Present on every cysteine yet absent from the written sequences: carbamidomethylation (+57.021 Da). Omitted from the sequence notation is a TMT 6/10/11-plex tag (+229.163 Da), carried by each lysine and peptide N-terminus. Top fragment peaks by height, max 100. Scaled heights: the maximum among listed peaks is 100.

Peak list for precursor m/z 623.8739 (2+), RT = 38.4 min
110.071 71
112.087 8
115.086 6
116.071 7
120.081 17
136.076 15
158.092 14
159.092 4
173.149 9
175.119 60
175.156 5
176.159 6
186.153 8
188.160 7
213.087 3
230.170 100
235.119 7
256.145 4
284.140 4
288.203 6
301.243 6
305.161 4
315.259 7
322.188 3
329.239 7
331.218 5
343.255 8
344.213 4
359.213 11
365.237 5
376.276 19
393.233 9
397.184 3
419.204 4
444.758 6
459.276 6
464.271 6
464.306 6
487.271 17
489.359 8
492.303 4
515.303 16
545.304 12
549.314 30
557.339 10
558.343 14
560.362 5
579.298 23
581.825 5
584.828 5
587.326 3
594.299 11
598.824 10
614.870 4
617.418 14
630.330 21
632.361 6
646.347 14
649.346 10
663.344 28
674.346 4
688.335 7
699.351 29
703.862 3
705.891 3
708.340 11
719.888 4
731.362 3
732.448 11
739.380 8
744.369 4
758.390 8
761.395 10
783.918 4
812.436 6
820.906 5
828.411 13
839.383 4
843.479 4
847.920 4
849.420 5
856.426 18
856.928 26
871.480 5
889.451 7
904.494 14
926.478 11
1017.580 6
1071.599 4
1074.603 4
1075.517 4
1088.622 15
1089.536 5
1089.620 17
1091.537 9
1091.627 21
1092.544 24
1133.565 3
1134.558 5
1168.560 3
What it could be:
- LGDDQLK [strong, 90%]
Modifications: only the fixed ones; Elemental formula: C49[13C]8H97N11[15N]2O17; Matched intensity: 22%; Measured neutral mass: 1245.733 Da; Order not shown by the fragments: G2-D3
Peak annotations: 376.276 [y1+], 489.359 [y2+], 617.418 [y3+], 732.448 [y4+], 904.494 [y6+], 343.255 [b1+], 515.303 [b3+], 630.330 [b4+], 758.390 [b5+], 871.480 [b6+], 315.259 [a1+], 843.479 [a6+], 614.870 [prec-H2O++], 230.170 [tag ion]
Looks chimeric with: EQPDLNFR/2 at m/z 624.33, with 175.119 [y1+], 322.188 [y2+], 487.271 [b2+], 549.314 [y4+], 699.351 [b4+], 761.395 [y6+], 812.436 [b5+], 889.451 [y7+], 926.478 [b6+]

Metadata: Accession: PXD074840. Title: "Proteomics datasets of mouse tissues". The sample under study is from Mus musculus. Conditions of this sample: strain: C57BL/6N; sex: male and female mixed in TMT set. The proteins had been digested by trypsin. The fragmentation method was HCD, and the measurements were made on Orbitrap Exploris 240.